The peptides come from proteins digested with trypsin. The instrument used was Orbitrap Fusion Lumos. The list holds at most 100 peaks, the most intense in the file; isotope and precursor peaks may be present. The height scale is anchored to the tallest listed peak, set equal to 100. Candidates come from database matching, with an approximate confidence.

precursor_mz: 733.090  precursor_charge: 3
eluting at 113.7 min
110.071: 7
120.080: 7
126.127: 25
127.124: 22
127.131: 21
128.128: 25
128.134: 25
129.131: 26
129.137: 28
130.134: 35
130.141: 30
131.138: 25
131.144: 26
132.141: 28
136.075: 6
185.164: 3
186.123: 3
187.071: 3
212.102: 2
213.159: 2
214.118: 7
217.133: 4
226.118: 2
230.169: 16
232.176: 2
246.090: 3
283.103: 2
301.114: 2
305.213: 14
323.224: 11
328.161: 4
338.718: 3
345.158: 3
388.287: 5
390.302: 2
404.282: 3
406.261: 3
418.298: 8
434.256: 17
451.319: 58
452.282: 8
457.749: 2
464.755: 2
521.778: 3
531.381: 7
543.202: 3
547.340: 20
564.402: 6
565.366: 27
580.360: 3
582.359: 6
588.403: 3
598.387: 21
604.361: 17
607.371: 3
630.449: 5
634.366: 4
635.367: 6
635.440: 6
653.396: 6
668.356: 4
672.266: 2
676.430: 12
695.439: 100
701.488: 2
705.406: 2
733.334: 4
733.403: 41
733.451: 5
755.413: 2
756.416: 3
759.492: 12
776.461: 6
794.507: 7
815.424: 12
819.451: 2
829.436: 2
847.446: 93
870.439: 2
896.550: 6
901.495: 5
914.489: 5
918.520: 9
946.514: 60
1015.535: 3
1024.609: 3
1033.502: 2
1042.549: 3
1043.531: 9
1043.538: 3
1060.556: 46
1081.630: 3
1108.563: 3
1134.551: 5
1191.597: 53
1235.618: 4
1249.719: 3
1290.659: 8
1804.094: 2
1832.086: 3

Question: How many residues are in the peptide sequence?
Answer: Number of residues: 14.

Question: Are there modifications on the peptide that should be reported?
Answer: Yes, this peptide has a TMTpro tag on the N-terminus and a TMTpro tag on K14.

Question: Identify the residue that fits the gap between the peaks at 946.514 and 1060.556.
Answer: The separation is 114.042, consistent with asparagine (N) at residue mass 114.043.

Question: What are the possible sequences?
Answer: [TMTpro]-ELGENVNMVLVPFK[TMTpro] (prob. 99%)

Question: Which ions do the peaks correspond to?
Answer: 120.080 is Imm-F, 126.127 is reporter, 127.124 is reporter, 127.131 is reporter, 128.128 is reporter, 128.134 is reporter, 129.131 is reporter, 129.137 is reporter, 130.134 is reporter, 130.141 is reporter, 131.138 is reporter, 131.144 is reporter, 132.141 is reporter, 185.164 is VL-CO internal, 186.123 is NV-CO internal, 187.071 is GE internal, 213.159 is VL internal, 214.118 is NV internal, 246.090 is NM internal, 283.103 is GEN-H2O internal, 301.114 is GEN internal, 305.213 is tag ion, 328.161 is NVN internal, 345.158 is VNM internal, 406.261 is a1, 434.256 is b1, 451.319 is y1, 547.340 is b2, 598.387 is y2, 604.361 is b3, 695.439 is y3, 794.507 is y4, 819.451 is a5, 829.436 is b5-H2O, 847.446 is b5, 918.520 is a6, 946.514 is b6, 1042.549 is b7-H2O, 1043.531 is b7-NH3, 1060.556 is b7, 1191.597 is b8, 1290.659 is b9